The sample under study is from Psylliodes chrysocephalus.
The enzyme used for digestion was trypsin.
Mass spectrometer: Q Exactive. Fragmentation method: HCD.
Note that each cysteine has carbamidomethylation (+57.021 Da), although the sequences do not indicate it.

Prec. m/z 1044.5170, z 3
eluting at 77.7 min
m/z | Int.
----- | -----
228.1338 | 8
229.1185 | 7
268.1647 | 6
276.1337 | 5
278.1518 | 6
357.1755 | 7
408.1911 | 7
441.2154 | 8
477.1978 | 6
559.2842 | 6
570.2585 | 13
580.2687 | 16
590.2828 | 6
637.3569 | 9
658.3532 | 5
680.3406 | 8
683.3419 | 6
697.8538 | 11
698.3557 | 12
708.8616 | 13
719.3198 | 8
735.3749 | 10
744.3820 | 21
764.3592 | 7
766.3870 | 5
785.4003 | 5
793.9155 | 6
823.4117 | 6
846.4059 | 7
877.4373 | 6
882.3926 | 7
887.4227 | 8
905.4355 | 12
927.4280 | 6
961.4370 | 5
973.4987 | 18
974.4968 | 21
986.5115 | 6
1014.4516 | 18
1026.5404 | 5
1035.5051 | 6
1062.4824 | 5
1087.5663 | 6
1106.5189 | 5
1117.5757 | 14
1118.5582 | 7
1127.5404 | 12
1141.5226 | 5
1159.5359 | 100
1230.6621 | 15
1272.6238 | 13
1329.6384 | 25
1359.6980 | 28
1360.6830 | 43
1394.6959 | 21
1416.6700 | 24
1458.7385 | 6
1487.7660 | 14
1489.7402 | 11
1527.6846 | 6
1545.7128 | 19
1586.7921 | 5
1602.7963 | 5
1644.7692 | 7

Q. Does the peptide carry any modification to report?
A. No, nothing to report.

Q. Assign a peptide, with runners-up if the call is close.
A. KPTPAYLNTMIEGAVESGLPTDYIEYMK
How sure: confident, 99%

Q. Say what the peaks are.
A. 1159.5359 = y9, 1359.6980 = b12, 1329.6384 = y11, 1416.6700 = y12, 744.3820 = b14 2+, 1545.7128 = y13, 580.2687 = y9 2+, 1230.6621 = b11, 1117.5757 = b10, 1487.7660 = b14, 708.8616 = b13 2+, 570.2585 = y4, 1272.6238 = y10, 735.3749 = b14-H2O 2+, 719.3198 = internal PTDYIE, 441.2154 = y3, 228.1338 = internal LN, 764.3592 = y13-H2O 2+, 846.4059 = y6, 357.1755 = internal EGAV, 1644.7692 = y14, 229.1185 = internal VE, 683.3419 = y5, 793.9155 = b15 2+, 1527.6846 = y13-H2O, 278.1518 = y2, 559.2842 = b10 2+, 477.1978 = internal PTDY, 590.2828 = internal PTDYI, 268.1647 = internal GLP, 785.4003 = b15-NH3 2+, 1062.4824 = y8, 1026.5404 = b20-H2O 2+, 658.3532 = b6, 961.4370 = y7, 1141.5226 = y9-H2O

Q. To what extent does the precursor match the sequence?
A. Against the calculated m/z of 1044.5154, the error is +1.6 ppm.

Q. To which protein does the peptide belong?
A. gamma-glutamylcyclotransferase (PSYICH_LOCUS12149, A0A9P0D6K8), residues 164 to 191.

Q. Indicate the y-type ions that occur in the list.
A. y2, y3, y4, y5, y6, y7, y8, y9, y10, y11, y12, y13 and y14.

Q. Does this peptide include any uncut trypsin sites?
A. Missed cleavages: none.